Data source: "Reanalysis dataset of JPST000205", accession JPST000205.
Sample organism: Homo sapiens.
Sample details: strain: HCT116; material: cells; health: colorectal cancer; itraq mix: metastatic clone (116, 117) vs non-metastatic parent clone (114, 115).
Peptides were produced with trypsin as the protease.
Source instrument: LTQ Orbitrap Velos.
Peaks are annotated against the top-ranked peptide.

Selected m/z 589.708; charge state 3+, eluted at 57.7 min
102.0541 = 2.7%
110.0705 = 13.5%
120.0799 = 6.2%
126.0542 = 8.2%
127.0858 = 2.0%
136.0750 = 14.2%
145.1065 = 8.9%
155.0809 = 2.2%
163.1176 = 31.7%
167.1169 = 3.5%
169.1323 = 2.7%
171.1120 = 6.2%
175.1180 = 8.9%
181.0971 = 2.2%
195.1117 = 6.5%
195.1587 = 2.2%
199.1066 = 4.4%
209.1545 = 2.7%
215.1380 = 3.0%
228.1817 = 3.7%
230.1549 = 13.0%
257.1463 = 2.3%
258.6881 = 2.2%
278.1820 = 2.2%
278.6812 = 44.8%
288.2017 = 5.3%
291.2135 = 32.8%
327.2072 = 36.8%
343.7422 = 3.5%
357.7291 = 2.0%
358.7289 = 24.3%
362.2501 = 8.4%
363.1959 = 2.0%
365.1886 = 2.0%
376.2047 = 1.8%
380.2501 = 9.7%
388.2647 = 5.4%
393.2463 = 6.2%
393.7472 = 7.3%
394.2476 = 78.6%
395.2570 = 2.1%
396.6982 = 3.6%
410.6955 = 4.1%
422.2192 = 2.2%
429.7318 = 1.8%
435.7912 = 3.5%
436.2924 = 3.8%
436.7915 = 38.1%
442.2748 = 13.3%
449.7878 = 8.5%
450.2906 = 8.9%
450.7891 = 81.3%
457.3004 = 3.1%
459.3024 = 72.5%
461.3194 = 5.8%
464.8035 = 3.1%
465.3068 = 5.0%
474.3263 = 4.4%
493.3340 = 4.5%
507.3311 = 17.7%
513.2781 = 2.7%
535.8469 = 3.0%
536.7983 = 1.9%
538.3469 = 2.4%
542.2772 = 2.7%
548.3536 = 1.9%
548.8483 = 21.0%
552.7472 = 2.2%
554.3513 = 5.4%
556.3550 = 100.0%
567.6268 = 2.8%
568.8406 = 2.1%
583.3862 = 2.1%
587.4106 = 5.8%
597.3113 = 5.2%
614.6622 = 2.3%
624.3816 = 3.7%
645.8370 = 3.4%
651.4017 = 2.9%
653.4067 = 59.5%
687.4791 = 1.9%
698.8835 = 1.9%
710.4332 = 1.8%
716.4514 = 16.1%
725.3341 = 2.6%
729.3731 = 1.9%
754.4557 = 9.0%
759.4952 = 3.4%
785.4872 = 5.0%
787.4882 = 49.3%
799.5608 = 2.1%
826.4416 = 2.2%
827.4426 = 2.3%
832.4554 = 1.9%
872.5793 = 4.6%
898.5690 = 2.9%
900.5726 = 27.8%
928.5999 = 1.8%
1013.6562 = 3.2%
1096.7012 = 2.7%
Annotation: 291.2135 y1, 362.2501 y2, 459.3024 y3, 230.1549 y3²⁺, 556.3550 y4, 278.6812 y4²⁺, 653.4067 y5, 327.2072 y5²⁺, 754.4557 y6, 474.3263 b2, 587.4106 b3, 716.4514 b4, 358.7289 b4²⁺, 787.4882 b5, 394.2476 b5²⁺, 900.5726 b6, 450.7891 b6²⁺, 1013.6562 b7, 507.3311 b7²⁺, 442.2748 y3-NH3, 538.3469 y4-H2O, 457.3004 b2-NH3, 1096.7012 b8-H2O, 548.8483 b8-H2O²⁺, 759.4952 a5, 872.5793 a6, 167.1169 internal-PP-CO, 171.1120 internal-TP-CO, 181.0971 internal-TP-H2O, 195.1117 internal-PP, 199.1066 internal-TP, 215.1380 internal-IT, 363.1959 internal-PPPA, 102.0541 immonium E, 145.1065 tag ion
Call: (itraq4)-GK(itraq4)LEAIITPPPAK(itraq4), 99%
Mods: an iTRAQ 4-plex tag on the N-terminus, an iTRAQ 4-plex tag on K2 and an iTRAQ 4-plex tag on K13 | Monoisotopic mass: 1766.1031 Da | Explained intensity: 71% | Bonds covered: 11 of 12 | Source protein: Core histone macro-H2A.1 (MACROH2A1, O75367) | Residues: 122-134 | Taxon: Homo sapiens | Neutral mass: 1766.102 Da | Order taken from the database: G1-K2